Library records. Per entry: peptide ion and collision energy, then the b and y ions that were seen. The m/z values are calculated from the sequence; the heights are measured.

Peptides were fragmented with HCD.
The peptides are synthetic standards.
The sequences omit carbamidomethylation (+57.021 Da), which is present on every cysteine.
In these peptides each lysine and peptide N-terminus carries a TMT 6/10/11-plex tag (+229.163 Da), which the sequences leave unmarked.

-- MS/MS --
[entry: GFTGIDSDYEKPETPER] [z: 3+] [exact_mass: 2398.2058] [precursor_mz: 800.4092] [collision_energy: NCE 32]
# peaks
175.119 : 37.0 <y1>,
287.192 : 9.0 <b1>,
401.214 : 11.0 <y3>,
434.260 : 10.0 <b2>,
502.262 : 32.0 <y4>,
535.308 : 8.0 <b3>,
543.311 : 31.0 <y7²⁺>,
592.329 : 13.0 <b4>,
607.833 : 5.0 <y8²⁺>,
631.305 : 1.0 <y5>,
689.364 : 100.0 <y9²⁺>,
705.413 : 9.0 <b5>,
728.357 : 34.0 <y6>,
746.878 : 3.0 <y10²⁺>,
790.394 : 58.0 <y11²⁺>,
820.440 : 47.0 <b6>,
836.435 : 46.0 <b11²⁺>,
847.907 : 5.0 <y12²⁺>,
884.962 : 2.0 <b12²⁺>,
904.449 : 2.0 <y13²⁺>,
907.472 : 3.0 <b7>,
932.960 : 9.0 <y14²⁺>,
949.483 : 31.0 <b13²⁺>,
983.484 : 9.0 <y15²⁺>,
1000.007 : 15.0 <b14²⁺>,
1022.499 : 45.0 <b8>,
1048.533 : 1.0 <b15²⁺>,
1057.018 : 5.0 <y16²⁺>,
1113.054 : 26.0 <b16²⁺>,
1185.562 : 3.0 <b9>,
1214.658 : 2.0 <y8>,
1314.605 : 10.0 <b10>,
1377.721 : 3.0 <y9>,
1579.780 : 1.0 <y11>,
1694.807 : 1.0 <y12>

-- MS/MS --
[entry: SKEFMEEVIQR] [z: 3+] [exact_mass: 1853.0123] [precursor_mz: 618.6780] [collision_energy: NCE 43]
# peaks
175.119 : 100.0 <y1>,
303.178 : 17.0 <y2>,
317.202 : 13.0 <b1>,
337.734 : 7.0 <b2²⁺>,
402.255 : 50.0 <b3²⁺>,
416.262 : 11.0 <y3>,
475.789 : 35.0 <b4²⁺>,
515.330 : 27.0 <y4>,
541.309 : 32.0 <b5²⁺>,
605.831 : 65.0 <b6²⁺>,
644.373 : 16.0 <y5>,
670.352 : 100.0 <b7²⁺>,
674.460 : 1.0 <b2>,
719.886 : 15.0 <b8²⁺>,
769.416 : 3.0 <y10²⁺>,
773.415 : 10.0 <y6>,
776.428 : 2.0 <b9²⁺>,
803.503 : 2.0 <b3>,
840.458 : 7.0 <b10²⁺>,
904.456 : 9.0 <y7>,
950.571 : 2.0 <b4>,
1051.524 : 10.0 <y8>,
1081.612 : 1.0 <b5>,
1180.567 : 4.0 <y9>,
1210.654 : 3.0 <b6>,
1339.697 : 3.0 <b7>

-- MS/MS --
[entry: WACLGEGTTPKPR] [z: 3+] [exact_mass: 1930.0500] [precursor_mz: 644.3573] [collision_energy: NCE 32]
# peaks
175.119 : 13.0 <y1>,
272.172 : 18.0 <y2>,
363.745 : 31.0 <y4²⁺>,
414.269 : 9.0 <y5²⁺>,
416.250 : 26.0 <b1>,
464.793 : 7.0 <y6²⁺>,
487.287 : 15.0 <b2>,
493.303 : 100.0 <y7²⁺>,
557.825 : 8.0 <y8²⁺>,
586.335 : 15.0 <y9²⁺>,
642.877 : 11.0 <y10²⁺>,
647.317 : 42.0 <b3>,
722.893 : 20.0 <y11²⁺>,
726.482 : 31.0 <y4>,
758.411 : 58.0 <y12²⁺>,
760.401 : 19.0 <b4>,
817.423 : 20.0 <b5>,
827.530 : 7.0 <y5>,
830.450 : 25.0 <b11²⁺>,
946.465 : 47.0 <b6>,
985.599 : 19.0 <y7>,
1003.487 : 11.0 <b7>,
1104.535 : 8.0 <b8>,
1114.642 : 8.0 <y8>,
1171.663 : 16.0 <y9>,
1284.747 : 6.0 <y10>

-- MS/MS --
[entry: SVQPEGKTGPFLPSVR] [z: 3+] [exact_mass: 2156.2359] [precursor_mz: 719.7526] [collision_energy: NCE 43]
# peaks
175.119 : 91.0 <y1>,
274.187 : 9.0 <y2>,
317.202 : 100.0 <b1>,
361.219 : 6.0 <y3>,
416.271 : 78.0 <b2>,
458.272 : 54.0 <y4>,
544.329 : 96.0 <b3>,
571.356 : 12.0 <y5>,
592.856 : 14.0 <b7²⁺>,
641.382 : 11.0 <b4>,
643.379 : 10.0 <b8²⁺>,
665.906 : 3.0 <y10²⁺>,
671.890 : 29.0 <b9²⁺>,
694.417 : 12.0 <y11²⁺>,
718.425 : 4.0 <y6>,
720.417 : 18.0 <b10²⁺>,
758.938 : 2.0 <y12²⁺>,
770.425 : 10.0 <b5>,
793.951 : 18.0 <b11²⁺>,
807.464 : 18.0 <y13²⁺>,
815.477 : 12.0 <y7>,
827.446 : 5.0 <b6>,
850.493 : 6.0 <b12²⁺>,
871.494 : 3.0 <y14²⁺>,
872.499 : 21.0 <y8>,
973.547 : 15.0 <y9>,
992.069 : 4.0 <b15²⁺>,
1387.826 : 2.0 <y11>,
1613.921 : 3.0 <y13>